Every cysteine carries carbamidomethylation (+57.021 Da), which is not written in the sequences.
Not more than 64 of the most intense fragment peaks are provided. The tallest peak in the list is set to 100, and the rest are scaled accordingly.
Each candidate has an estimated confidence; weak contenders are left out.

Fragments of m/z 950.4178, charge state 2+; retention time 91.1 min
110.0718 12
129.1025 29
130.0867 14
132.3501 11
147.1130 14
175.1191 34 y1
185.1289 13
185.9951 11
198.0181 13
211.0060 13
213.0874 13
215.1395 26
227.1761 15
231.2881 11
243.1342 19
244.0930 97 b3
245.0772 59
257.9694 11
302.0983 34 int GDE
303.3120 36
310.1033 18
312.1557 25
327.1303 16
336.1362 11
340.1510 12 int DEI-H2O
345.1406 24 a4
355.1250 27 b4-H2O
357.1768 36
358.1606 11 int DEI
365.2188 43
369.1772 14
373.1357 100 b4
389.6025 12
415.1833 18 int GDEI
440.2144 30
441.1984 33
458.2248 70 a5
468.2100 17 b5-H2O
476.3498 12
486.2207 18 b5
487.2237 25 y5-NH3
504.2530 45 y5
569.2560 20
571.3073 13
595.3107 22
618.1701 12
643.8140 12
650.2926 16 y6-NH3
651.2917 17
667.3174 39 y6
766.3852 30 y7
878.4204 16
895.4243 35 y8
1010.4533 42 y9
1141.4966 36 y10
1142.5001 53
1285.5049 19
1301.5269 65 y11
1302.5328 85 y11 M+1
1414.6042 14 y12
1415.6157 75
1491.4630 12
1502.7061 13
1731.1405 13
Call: AGDEIICMDEVYGGTNR
Confidence in the match: 0.99
Monoisotopic mass: 1898.8139 Da
Mass error: +3.8 ppm
Explained intensity: 51%
Cleavages seen: 11 of 16
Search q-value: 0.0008
Precursor neutral mass: 1898.821 Da
Order taken from the database: A1-D3, G13-N16

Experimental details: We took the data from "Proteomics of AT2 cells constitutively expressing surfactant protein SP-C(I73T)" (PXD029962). organism=Mus musculus. Sample conditions: strain: C57BL/6J; material: isolated lung alveolar type 2 cells; genotype: Sftpc I73T knock-in with Emc3 deletion in AT2 cells (I73T/CreERT;Emc3 flox/flox). Digestion enzyme: trypsin. The fragmentation method was HCD, and the measurements were made on Q Exactive HF.